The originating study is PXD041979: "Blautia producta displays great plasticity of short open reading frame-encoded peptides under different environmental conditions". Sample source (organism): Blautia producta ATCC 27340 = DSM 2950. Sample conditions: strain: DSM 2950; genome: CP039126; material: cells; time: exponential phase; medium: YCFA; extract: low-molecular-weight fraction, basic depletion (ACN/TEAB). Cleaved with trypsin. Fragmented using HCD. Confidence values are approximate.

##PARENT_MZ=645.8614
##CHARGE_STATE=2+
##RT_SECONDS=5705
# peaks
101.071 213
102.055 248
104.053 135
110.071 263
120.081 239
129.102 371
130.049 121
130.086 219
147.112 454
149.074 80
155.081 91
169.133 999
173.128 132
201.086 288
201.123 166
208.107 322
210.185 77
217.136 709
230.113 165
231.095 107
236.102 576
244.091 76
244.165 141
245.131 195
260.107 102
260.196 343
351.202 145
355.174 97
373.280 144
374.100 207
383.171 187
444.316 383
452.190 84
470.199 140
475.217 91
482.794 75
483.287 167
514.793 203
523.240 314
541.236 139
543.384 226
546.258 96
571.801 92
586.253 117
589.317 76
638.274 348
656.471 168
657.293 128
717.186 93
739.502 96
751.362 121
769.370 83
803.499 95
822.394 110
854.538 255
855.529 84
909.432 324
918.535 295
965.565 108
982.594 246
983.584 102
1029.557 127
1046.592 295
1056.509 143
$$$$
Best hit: LMQDM(+15.99)LVAILK - firm, 99%
Mods: oxidation on M5
Formula: C57H103N13O16S2
Calculated mass: 1289.7087 Da
Precursor error: -0.4 ppm
Intensity explained: 41%
Bonds covered: 10 of 10
Source protein: Uncharacterized protein (GXM18_17650, A0ABX6JER7)
Location: 63-73
Protein's organism: Blautia producta
Fragment ions:
147.112	y(1) +K
260.196	y(2) +L
373.280	y(3) +I
444.316	y(4) +A
543.384	y(5) +V
656.471	y(6) +L
803.499	y(7) +M(+15.99)
918.535	y(8) +D
1046.592	y(9) +Q
589.317	y(10)^2 +M
245.131	b(2) +LM
129.102	y(1)-H2O
130.086	y(1)-NH3
739.502	y(7)-CH4SO
982.594	y(9)-CH4SO
1029.557	y(9)-NH3
514.793	y(9)-H2O^2
355.174	b(3)-H2O
470.199	b(4)-H2O
217.136	a(2)
475.217	internal-DM(+15.99)LV
101.071	Q immonium
104.053	M immonium